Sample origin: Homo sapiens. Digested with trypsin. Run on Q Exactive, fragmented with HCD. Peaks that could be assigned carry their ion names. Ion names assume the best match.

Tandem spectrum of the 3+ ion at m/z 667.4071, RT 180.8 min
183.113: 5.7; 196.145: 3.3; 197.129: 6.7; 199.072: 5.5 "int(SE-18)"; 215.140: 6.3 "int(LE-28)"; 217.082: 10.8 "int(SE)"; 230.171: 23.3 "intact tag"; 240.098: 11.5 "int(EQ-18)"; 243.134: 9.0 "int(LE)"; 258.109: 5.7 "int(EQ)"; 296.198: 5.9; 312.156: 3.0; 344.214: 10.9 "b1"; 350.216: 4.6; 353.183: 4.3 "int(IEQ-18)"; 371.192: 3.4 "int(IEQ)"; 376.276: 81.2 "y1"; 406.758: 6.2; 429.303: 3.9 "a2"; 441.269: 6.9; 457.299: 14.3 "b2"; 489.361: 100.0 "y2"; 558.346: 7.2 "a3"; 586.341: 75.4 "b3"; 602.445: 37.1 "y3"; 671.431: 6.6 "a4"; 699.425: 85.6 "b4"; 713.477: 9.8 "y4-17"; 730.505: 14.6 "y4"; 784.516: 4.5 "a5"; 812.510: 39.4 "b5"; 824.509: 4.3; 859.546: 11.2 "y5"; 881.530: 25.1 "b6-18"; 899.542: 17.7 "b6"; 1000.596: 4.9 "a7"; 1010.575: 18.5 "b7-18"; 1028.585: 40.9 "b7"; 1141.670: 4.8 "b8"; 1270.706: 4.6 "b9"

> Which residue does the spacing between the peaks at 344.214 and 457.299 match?
Difference 113.085, in line with leucine or isoleucine (L/I) (residue mass 113.084).

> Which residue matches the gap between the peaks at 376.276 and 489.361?
A difference of 113.085 is observed; it matches leucine or isoleucine (L/I), residue mass 113.084.

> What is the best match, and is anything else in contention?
{"(tmt)-NLELLSEIEQLIK(tmt)": 0.99}

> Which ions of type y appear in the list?
y1, y2, y3, y4 and y5.

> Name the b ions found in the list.
b1, b2, b3, b4, b5, b6, b7, b8 and b9.